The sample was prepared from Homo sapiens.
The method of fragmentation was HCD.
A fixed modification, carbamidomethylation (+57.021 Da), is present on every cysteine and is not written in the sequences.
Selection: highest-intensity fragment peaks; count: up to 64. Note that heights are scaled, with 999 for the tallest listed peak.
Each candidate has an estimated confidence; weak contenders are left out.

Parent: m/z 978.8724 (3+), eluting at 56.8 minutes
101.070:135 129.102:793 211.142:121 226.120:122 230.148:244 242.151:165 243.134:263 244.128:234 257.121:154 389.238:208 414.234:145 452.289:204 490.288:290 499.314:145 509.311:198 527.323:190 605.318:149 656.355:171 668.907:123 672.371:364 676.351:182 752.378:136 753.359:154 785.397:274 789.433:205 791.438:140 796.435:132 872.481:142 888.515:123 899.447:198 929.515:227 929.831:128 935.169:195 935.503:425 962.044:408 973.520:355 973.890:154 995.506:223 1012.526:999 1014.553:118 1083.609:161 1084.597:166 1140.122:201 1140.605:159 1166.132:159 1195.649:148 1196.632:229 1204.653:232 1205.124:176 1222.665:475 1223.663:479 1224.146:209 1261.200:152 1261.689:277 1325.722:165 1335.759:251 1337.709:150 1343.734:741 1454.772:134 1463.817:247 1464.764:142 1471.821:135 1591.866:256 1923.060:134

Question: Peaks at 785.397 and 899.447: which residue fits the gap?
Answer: For a gap of 114.050, the match is asparagine (N), with residue mass 114.043.

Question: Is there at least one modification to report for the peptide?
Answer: No modifications to list.

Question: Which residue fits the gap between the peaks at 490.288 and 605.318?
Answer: Between the peaks lies a gap of 115.030, matching aspartate (D), for which the residue mass is 115.027.

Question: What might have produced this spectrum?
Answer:
#1 GLDKLEENLPILQQPTEKVLADTKEL 0.99

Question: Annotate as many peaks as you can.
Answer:
mz,ion
101.070,Q immonium
211.142,int. LP
226.120,int. QP
230.148,int. TK
242.151,int. LQ
243.134,y2-H2O
244.128,int. DK
389.238,y3
414.234,b4
452.289,int. PILQ
490.288,y4
509.311,b5-H2O
527.323,b5
605.318,y5
656.355,b6
672.371,y12 2+
676.351,y6
785.397,b7
789.433,y7
791.438,y14-H2O 2+
796.435,b14 2+
888.515,y8
899.447,b8
962.044,y17 2+
995.506,b9-NH3
1012.526,b9
1140.122,y20 2+
1195.649,y21-H2O 2+
1204.653,y21 2+
1222.665,b11
1223.663,b11 M+1
1261.200,y22 2+
1325.722,y12-H2O
1335.759,b12
1343.734,y12
1454.772,y13-NH3
1463.817,b13
1471.821,y13
1591.866,b14
1923.060,y17